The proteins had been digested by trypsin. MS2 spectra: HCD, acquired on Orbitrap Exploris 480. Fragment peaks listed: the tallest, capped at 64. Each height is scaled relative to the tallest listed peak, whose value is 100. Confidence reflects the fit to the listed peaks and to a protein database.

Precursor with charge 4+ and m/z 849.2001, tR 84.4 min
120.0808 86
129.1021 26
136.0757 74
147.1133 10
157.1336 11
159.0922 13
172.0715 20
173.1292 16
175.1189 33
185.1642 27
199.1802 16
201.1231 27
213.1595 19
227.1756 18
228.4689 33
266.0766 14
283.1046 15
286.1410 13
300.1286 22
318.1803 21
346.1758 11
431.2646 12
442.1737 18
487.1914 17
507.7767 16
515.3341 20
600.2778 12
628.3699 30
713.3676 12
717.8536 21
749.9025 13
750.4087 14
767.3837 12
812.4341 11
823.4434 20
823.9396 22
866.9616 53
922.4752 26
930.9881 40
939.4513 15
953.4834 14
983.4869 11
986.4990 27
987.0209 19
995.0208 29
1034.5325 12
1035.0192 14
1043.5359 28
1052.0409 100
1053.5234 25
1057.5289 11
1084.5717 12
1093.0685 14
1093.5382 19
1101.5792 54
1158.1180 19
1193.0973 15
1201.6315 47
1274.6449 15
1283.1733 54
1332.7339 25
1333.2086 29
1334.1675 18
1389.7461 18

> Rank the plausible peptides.
NGQGFILVYSLVNQQSFQDIKPMRDQIVR (prob. 0.99)

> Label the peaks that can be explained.
120.0808: immonium F; 136.0757: immonium Y; 172.0715: b2; 173.1292: SL-CO internal; 175.1189: y1; 185.1642: LV-CO internal; 199.1802: IL-CO internal; 201.1231: SL internal; 213.1595: LV internal; 227.1756: IL internal; 283.1046: b3-NH3; 300.1286: b3; 318.1803: GFI internal; 431.2646: GFIL internal; 487.1914: b5-NH3; 507.7767: y8^2; 515.3341: y4; 600.2778: b6-NH3; 628.3699: y10^2; 713.3676: b7-NH3; 749.9025: y12^2; 750.4087: y12^2 iso1; 812.4341: b8-NH3; 823.4434: y13^2; 823.9396: y13^2 iso1; 866.9616: y14^2; 922.4752: y15-NH3^2; 930.9881: y15^2; 986.4990: y16-NH3^2; 995.0208: y16^2; 1043.5359: y17-NH3^2; 1052.0409: y17^2; 1093.0685: y18-NH3^2; 1101.5792: y18^2; 1158.1180: y19^2; 1201.6315: y20^2; 1274.6449: y21-NH3^2; 1283.1733: y21^2

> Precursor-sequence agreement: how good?
Using the theoretical m/z of 849.1989, one obtains an error of +1.5 ppm.

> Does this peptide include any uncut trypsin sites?
1; cleavage was missed after R24.

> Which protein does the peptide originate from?
Ras-related protein Rap-2c (RAP2C, Q9Y3L5), residues 74 to 102.